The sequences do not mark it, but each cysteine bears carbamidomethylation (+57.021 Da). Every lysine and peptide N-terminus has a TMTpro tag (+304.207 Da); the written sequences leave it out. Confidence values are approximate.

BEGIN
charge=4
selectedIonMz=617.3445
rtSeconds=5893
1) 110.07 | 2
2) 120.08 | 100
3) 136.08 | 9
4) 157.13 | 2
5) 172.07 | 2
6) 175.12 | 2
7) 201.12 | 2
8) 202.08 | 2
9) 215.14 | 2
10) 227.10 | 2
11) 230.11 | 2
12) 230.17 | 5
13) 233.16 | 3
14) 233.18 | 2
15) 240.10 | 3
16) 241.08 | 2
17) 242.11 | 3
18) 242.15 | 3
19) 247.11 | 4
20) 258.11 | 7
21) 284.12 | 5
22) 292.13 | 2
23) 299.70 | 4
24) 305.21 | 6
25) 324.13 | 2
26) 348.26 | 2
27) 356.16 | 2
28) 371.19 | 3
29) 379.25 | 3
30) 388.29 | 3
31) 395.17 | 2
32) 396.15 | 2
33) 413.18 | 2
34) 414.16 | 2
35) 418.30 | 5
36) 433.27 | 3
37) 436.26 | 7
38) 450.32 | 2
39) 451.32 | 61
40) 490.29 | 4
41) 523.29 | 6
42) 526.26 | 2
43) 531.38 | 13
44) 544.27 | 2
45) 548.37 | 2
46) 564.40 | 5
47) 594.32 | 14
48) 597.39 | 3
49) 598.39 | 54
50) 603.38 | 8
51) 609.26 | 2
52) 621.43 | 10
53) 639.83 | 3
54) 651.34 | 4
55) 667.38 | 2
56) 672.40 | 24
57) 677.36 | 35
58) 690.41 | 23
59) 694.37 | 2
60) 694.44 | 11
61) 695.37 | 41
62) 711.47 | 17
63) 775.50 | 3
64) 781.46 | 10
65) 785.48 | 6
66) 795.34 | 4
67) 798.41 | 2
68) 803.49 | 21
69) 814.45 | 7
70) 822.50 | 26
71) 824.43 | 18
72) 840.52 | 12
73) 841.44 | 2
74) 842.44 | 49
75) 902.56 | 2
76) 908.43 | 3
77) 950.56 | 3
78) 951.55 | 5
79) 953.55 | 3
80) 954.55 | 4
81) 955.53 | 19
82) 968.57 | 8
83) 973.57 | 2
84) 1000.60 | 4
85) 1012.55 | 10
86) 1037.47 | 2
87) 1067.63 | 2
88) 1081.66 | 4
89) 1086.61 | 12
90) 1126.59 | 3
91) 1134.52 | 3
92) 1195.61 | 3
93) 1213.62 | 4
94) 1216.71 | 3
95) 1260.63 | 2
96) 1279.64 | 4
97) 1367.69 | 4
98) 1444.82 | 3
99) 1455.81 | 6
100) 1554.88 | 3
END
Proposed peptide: MASTFIGNSTAIQELFK [0.55]; or MSATFIGNSTAIQELFK [0.30]
More than one sequence is compatible with the scan.
Precursor neutral mass: 2465.349 Da
Assigned peaks (best match):
120.08  Imm-F
451.32  y1
598.39  y2
842.44  b5
695.37  b4
677.36  b4-H2O
822.50  y4-H2O
955.53  b6
824.43  b5-H2O
711.47  y3
594.32  b3
840.52  y4
694.44  y3-NH3
1012.55  b7
968.57  y5
258.11  QE internal
814.45  a5
436.26  b1
305.21  whole tag
951.55  y5-NH3
1367.69  b11-H2O
299.70  y2++
1081.66  y6
1213.62  b9
242.15  IQ internal
371.19  IQE internal
1126.59  b8
950.56  y5-H2O
1195.61  b9-H2O
240.10  QE-H2O internal
667.38  a4
172.07  GN internal
202.08  NS internal
230.11  QE-CO internal

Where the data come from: The sample derives from Rattus norvegicus. Sample details: material: hippocampus; time: young adult (8 weeks old at start); tmt mix: ethanol gavage and water gavage rats; fraction: 11. Protein cleavage by trypsin. What were the spectra measured on? Q Exactive HF.